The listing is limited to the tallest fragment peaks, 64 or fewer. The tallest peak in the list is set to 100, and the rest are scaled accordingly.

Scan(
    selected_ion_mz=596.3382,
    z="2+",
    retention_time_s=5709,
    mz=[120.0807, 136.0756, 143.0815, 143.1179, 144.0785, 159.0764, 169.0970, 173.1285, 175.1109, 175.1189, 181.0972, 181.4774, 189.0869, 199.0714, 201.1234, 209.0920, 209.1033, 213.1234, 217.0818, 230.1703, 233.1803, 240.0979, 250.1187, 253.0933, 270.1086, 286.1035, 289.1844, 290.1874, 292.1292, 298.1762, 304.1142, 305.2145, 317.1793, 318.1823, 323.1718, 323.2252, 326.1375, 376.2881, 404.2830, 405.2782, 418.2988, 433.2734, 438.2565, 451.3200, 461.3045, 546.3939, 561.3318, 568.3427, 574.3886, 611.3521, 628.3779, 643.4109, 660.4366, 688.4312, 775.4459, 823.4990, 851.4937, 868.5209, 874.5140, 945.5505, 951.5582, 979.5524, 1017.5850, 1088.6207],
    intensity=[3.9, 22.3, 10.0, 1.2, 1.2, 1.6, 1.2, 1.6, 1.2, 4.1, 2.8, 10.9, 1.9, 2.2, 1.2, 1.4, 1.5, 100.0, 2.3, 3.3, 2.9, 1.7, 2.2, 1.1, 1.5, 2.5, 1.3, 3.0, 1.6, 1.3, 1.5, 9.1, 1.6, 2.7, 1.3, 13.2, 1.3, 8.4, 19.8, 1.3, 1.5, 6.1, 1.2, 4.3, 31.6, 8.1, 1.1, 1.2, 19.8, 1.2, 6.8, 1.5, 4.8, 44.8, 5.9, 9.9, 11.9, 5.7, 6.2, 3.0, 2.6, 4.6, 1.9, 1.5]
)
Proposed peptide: [TMTpro]-VGINYQPP
Conf.: probable
Mods: a TMTpro tag on the N-terminus
Calculated mass: 1190.6620 Da
Intensity explained: 68%
Backbone bonds with an ion: 6 of 7
Neutral mass: 1190.662 Da
Stretches of unproven order: none
Interpreted peaks: 136.08 = imm Y, 213.12 = y2, 292.13 = int. YQ, 305.21 = whole tag, 323.17 = y3-H2O, 376.29 = a1, 404.28 = b1, 461.30 = b2, 546.39 = a3, 574.39 = b3, 660.44 = a4, 688.43 = b4, 823.50 = a5, 851.49 = b5, 951.56 = a6, 979.55 = b6

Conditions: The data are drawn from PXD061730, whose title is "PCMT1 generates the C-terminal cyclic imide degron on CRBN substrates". The study's record names Homo sapiens and Mus musculus. Experimental condition: run type: fraction series; material: hippocampus; tmt channels: wild type and Crbn knockout mice (4 each); fraction: 7. Cleavage enzyme: trypsin. Peptides were fragmented with HCD and the spectra were recorded on Orbitrap Eclipse.